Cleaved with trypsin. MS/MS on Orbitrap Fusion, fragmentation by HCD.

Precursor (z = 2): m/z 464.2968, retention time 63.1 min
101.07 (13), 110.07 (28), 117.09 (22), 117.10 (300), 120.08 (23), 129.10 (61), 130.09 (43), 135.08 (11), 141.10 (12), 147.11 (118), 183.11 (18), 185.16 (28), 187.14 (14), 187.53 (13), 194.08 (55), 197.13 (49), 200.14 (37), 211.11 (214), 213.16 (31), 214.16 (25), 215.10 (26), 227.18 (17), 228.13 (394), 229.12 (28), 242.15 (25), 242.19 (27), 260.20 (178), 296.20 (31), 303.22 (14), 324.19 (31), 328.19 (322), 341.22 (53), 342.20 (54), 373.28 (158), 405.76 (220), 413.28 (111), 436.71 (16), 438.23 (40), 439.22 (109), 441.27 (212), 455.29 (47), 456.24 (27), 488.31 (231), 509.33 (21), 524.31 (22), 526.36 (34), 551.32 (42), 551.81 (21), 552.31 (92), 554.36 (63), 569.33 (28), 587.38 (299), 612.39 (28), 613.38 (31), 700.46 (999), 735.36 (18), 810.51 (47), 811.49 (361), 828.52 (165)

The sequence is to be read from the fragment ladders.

Converting the precursor at m/z 464.2968 (2+) to neutral mass gives 926.579 Da.

y series (read from the C-terminus; start 19.018, water plus a proton):
y1 147.11: +128.09 = K
y2 260.20: +113.09 = L/I
y3 373.28: +113.08 = L/I
y4 488.31: +115.03 = D
y5 587.38: +99.07 = V
y6 700.46: +113.08 = L/I
y7 828.52: +128.06 = Q
Final y -> MH+: 99.07 = V

b ladder from the N-terminus, baseline proton = 1.007:
b2 228.13: +227.12 = a gap consistent with A + R, or L/I + N, or Q + V
b3 341.22: +113.09 = L/I

The match is VQLVDLLK (calculated mass 926.580 Da). The masses do not tell L from I, so that choice is not read from the ladders.

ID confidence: 0.99
Fragment matches:
  147.11 y1
  260.20 y2
  373.28 y3
  488.31 y4
  587.38 y5
  700.46 y6
  828.52 y7
  228.13 b2
  341.22 b3
  129.10 y1-18
  130.09 y1-17
  242.19 y2-18
  810.51 y7-18
  811.49 y7-17
  405.76 y7-18(2+)
  211.11 b2-17
  324.19 b3-17
  200.14 a2
  185.16 int LV-28
  213.16 int LV
  214.16 int QL-28
  215.10 int VD
  227.18 int LL
  229.12 int DL
  242.15 int QL
  328.19 int LVD
  342.20 int DLL
  441.27 int LVDL
  101.07 Imm-Q